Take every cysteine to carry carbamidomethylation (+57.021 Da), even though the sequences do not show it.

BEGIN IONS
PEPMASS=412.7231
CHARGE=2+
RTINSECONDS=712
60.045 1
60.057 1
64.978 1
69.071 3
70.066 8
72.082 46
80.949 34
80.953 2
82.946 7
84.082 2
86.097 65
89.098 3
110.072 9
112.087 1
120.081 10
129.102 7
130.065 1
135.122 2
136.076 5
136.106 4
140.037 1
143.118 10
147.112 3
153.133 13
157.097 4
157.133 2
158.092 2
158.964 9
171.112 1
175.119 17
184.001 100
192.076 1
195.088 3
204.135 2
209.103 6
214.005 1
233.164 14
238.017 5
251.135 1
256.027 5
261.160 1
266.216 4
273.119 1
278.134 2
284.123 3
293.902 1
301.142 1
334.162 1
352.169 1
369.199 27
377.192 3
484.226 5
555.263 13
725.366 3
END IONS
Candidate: VGIADGHR (confidence 0.99)
Modifications: none | Elemental formula: C34H57N13O11 | Mass error: +1.9 ppm | Matched intensity: 45% | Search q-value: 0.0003
Labelled peaks: 72.082 immonium V | 86.097 immonium L/I | 110.072 immonium H | 112.087 immonium R-NH3 | 129.102 a2 | 143.118 int(GI-CO) | 157.097 b2 | 158.092 y1-NH3 | 171.112 int(GI) | 175.119 y1 | 195.088 int(GH) | 278.134 y5²⁺ | 352.169 y3-NH3 | 369.199 y3 | 484.226 y4 | 555.263 y5 | 725.366 y7

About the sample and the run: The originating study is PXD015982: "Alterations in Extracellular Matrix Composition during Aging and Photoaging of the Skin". The sample analysed here came from Homo sapiens. The sample: material: skin, inner arm (sun-protected); extract: cellular fraction (NaCl/CHAPS). The protease used was trypsin. These spectra were measured on LTQ Orbitrap Velos.